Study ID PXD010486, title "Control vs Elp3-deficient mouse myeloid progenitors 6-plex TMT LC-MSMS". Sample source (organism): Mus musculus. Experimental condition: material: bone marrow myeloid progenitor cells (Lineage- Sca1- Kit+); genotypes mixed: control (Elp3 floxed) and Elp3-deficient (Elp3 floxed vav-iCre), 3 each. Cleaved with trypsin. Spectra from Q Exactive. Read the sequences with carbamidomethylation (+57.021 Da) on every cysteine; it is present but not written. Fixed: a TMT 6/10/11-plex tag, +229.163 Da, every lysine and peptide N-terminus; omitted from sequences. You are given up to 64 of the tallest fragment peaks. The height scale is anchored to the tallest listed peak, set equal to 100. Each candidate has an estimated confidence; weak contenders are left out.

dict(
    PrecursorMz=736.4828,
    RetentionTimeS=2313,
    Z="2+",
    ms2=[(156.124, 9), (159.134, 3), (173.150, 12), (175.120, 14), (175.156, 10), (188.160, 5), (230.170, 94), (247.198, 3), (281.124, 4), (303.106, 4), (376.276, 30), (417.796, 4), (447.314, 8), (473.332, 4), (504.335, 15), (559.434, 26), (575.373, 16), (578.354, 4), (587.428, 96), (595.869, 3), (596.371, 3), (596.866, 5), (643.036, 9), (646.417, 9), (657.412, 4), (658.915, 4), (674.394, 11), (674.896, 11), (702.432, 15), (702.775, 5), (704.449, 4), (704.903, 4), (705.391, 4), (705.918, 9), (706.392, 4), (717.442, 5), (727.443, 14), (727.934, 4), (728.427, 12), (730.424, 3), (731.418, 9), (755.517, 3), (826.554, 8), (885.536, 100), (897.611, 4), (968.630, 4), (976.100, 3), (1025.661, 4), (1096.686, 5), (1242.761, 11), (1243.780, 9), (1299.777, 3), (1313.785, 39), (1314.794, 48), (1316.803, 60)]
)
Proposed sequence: KPAAAAGAK
Certainty: 99%
Mods: only the fixed ones
Chemical formula: C58[13C]12H121N14[15N]3O16
Calculated mass: 1470.9491 Da
Precursor error: +1.3 ppm
Explained intensity: 51%
Ion assignments: 376.28 = y(1) | 447.31 = y(2) | 504.34 = y(3) | 575.37 = y(4) | 717.44 = y(6) | 885.54 = y(8) | 587.43 = b(1) | 755.52 = b(3) | 826.55 = b(4) | 968.63 = b(6) | 1025.66 = b(7) | 1096.69 = b(8) | 559.43 = a(1) | 230.17 = cleaved tag